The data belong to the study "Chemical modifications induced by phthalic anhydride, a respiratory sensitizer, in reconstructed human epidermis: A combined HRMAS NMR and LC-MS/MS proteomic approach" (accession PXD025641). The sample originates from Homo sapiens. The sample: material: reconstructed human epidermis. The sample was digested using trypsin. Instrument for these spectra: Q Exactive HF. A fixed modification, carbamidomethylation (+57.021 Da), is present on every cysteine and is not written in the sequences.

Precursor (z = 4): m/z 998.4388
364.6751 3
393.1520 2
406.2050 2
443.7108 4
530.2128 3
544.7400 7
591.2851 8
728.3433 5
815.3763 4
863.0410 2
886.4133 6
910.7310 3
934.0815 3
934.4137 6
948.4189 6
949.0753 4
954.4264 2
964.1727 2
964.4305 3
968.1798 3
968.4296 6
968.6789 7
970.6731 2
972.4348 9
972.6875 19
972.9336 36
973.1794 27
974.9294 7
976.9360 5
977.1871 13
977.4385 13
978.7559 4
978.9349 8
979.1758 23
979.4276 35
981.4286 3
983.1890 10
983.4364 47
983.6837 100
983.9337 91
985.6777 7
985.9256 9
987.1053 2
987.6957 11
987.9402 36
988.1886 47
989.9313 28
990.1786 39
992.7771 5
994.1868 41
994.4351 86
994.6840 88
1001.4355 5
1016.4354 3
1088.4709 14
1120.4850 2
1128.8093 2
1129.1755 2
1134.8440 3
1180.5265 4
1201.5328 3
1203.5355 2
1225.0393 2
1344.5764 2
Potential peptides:
1) QGSHHEQSVDRSGHSGSHHSHTTSQGR(cit)SDASHGQSGSR (0.35)
Neutral mass: 3989.726 Da
Ions assigned:
994.6840 → p-NH3++++ iso2
994.4351 → p-NH3++++ iso1
983.4364 → y10-H2O
994.1868 → p-NH3++++
1088.4709 → y11
972.4348 → y19++
591.2851 → y6
544.7400 → y11++
886.4133 → y9
968.4296 → b27+++
728.3433 → y7
1001.4355 → y10
815.3763 → y8
443.7108 → y9++
910.7310 → y27+++
364.6751 → y7++
530.2128 → b5-NH3
406.2050 → y4
1225.0393 → y24++
393.1520 → b4-NH3